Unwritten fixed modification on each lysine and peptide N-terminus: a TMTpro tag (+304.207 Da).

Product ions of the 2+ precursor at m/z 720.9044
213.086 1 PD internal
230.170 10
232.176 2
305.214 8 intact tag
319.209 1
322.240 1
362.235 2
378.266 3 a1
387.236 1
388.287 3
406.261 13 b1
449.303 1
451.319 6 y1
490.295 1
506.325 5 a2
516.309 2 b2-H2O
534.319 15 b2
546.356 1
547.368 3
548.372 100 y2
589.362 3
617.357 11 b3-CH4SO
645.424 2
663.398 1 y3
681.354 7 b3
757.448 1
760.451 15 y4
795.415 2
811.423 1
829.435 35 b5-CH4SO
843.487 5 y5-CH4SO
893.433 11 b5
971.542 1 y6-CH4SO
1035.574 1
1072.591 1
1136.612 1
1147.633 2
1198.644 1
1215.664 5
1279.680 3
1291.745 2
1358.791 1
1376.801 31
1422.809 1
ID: TQM[Oxidation]PDPK (confident)
Mods: oxidation on M3 | Chemical formula: C50[13C]14H107N11[15N]4O19S | Explained intensity: 73% | Backbone bonds with an ion: 6 of 6 | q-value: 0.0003 | From protein: Zinc finger protein 706 (Znf706, Q9D115) | Residues: 46-52 | Measured neutral mass: 1439.794 Da | Order not fixed by the main ion series: none

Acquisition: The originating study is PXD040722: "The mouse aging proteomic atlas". Species: Mus musculus. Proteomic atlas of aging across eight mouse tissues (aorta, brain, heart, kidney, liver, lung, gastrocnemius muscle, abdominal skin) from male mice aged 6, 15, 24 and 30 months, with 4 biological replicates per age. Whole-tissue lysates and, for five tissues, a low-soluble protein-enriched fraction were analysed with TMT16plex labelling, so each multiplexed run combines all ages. Sample conditions: strain: C57BL/6J; genotype: wild type; mixed in run: ages 6, 15, 24 and 30 months. The protein sample was treated with trypsin for digestion. Instrument | Orbitrap Fusion Lumos.